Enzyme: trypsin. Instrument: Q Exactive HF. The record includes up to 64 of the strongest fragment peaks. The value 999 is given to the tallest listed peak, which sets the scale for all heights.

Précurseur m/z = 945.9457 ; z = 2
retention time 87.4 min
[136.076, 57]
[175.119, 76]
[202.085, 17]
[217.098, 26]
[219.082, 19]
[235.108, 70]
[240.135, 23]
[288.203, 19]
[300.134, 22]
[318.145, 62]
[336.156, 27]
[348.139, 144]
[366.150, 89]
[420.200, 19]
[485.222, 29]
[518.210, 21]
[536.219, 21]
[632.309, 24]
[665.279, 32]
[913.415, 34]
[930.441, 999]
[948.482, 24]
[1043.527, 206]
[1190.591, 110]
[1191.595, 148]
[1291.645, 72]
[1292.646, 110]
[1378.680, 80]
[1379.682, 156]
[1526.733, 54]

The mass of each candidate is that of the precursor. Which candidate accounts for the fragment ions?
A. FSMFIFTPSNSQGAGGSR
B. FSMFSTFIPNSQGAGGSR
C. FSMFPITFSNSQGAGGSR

The answer is FSMFSTFIPNSQGAGGSR, option B. Matched b and y fragment ions: 5 for A, 9 for B and 5 for C.

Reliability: 0.99
Fragment matches: 175.119 = y1, 202.085 = internal-NS, 217.098 = b2-H2O, 219.082 = internal-SM, 235.108 = b2, 318.145 = internal-FST-H2O, 336.156 = internal-FST, 348.139 = b3-H2O, 366.150 = b3, 632.309 = y7, 913.415 = y10-NH3, 930.441 = y10, 1043.527 = y11, 1190.591 = y12, 1191.595 = y12 iso1, 1291.645 = y13, 1292.646 = y13 iso1, 1378.680 = y14